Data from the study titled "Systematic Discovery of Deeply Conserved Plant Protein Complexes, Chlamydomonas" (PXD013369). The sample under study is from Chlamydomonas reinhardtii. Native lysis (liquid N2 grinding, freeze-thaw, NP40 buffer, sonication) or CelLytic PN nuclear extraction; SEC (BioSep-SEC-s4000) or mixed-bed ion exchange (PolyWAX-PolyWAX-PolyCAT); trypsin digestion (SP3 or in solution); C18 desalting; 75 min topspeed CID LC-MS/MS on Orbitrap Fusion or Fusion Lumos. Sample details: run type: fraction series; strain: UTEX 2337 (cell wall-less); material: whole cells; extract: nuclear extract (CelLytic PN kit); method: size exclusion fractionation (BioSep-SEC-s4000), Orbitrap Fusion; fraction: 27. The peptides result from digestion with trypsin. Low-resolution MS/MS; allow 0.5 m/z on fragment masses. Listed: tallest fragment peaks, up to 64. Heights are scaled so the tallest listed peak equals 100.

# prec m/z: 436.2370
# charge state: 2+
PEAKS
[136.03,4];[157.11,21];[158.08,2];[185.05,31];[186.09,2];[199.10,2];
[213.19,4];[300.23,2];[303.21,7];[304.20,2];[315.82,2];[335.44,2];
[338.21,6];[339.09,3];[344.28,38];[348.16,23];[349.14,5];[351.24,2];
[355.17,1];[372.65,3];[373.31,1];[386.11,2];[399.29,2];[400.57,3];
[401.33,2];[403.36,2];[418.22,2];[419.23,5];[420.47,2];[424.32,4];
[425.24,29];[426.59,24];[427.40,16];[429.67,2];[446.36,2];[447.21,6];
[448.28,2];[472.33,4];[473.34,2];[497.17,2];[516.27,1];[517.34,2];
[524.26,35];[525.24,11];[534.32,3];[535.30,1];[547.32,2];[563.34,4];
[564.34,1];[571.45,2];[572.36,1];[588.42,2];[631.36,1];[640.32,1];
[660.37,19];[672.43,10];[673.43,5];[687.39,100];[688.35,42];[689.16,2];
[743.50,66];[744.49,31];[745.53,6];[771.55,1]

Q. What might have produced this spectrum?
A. ALYVSYR
Confidence in the match: 99%

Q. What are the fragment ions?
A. 136.03 Y immonium | 157.11 a2 or y1-H2O | 185.05 b2 | 338.21 y2 | 344.28 y5^2 | 348.16 b3 | 419.23 a4 | 425.24 y3 | 447.21 b4 | 448.28 b4 iso1 | 524.26 y4 | 525.24 y4 iso1 | 534.32 b5 | 535.30 b5 iso1 | 687.39 y5 | 688.35 y5 iso1

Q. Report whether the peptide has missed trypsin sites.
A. None.

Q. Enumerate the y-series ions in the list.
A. y2, y3, y4 and y5.